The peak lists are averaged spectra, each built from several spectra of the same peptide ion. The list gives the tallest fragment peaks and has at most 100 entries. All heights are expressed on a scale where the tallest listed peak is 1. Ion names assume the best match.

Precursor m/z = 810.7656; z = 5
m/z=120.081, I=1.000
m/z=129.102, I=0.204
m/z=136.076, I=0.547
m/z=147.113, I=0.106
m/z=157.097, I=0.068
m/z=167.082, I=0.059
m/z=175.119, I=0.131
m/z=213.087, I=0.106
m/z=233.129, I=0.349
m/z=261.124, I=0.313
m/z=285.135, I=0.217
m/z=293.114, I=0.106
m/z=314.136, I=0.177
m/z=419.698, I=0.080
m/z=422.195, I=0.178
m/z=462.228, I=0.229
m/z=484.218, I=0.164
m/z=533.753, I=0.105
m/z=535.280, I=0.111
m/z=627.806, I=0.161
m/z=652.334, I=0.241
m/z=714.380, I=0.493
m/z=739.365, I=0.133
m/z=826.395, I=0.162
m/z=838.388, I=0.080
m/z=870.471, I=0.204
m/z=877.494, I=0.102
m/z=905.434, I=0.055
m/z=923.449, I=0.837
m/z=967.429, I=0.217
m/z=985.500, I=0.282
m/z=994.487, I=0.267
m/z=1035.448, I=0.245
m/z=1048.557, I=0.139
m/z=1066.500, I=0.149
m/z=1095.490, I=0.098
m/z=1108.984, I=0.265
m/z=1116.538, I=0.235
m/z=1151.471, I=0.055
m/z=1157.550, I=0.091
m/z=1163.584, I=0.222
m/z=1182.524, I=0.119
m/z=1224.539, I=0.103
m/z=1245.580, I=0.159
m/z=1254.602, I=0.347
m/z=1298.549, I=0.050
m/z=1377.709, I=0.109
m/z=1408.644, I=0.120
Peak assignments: 147.113 y1, 652.334 y6, 739.365 y7, 826.395 y8, 923.449 y9, 462.228 y9(2+), 994.487 y10, 1157.550 y11, 1254.602 y12, 627.806 y12(2+), 285.135 b2, 422.195 b3, 535.280 b4, 838.388 b7, 419.698 b7(2+), 967.429 b8, 484.218 b8(2+), 1066.500 b9, 533.753 b9(2+), 1035.448 b18(2+), 1108.984 b19(2+), 1182.524 b20(2+), 129.102 y1-H2O, 905.434 y9-H2O, 233.129 internal PY-CO, 261.124 internal PY, 120.081 immonium F, 136.076 immonium Y
Leading candidate: FHHISTDEVYGDLHSTDDFFTETTPYAPSSPYSASK
Estimated confidence: 90%
Chemical formula: C182H253N43O63; Calculated monoisotopic mass: 4048.7915 Da; Matched intensity: 70%; Protein: dTDP-glucose 4,6-dehydratase 2 (rffG, P27830); Protein positions: 129-164; Protein's organism: Escherichia coli

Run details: Sample: Escherichia coli. Note that fragmentation was by HCD.